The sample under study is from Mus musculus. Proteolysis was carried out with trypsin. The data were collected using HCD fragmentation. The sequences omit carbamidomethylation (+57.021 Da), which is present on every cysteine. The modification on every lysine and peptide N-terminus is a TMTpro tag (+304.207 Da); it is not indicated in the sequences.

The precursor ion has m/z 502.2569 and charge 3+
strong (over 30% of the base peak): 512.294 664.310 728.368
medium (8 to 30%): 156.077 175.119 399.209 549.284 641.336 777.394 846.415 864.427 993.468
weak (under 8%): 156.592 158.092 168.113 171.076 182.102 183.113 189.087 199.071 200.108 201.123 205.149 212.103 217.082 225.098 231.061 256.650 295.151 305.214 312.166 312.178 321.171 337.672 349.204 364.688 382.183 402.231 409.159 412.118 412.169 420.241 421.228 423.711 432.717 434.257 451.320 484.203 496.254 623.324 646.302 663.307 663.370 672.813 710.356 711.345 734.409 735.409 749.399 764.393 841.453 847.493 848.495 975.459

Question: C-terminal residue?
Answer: R, that is, arginine.

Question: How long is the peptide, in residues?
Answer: Residue count: 10.

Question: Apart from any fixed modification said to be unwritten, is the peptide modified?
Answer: No.

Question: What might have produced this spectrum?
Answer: EDDLSELSHR, probability 99%

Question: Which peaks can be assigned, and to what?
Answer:
156.592	y2++
158.092	y1-NH3
175.119	y1
183.113	int. LS-H2O
189.087	int. SE-CO
199.071	int. SE-H2O
200.108	y3++
201.123	int. LS
217.082	int. SE
225.098	int. SH
231.061	int. DD
256.650	y4++
295.151	y2-NH3
305.214	tag ion
312.166	y5-H2O++
312.178	y2
321.171	y5++
364.688	y6++
382.183	y3-NH3
399.209	y3
421.228	y7++
434.257	b1
496.254	p-H2O+++
512.294	y4
549.284	b2
623.324	y5-H2O
641.336	y5
646.302	b3-H2O
664.310	b3
710.356	y6-H2O
711.345	y6-NH3
728.368	y6
749.399	a4
777.394	b4
841.453	y7
846.415	b5-H2O
864.427	b5
975.459	b6-H2O
993.468	b6

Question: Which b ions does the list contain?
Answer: b1, b2, b3, b4, b5 and b6.

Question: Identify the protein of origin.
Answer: Protein diaphanous homolog 2 (Diaph2, O70566), residues 384 to 393.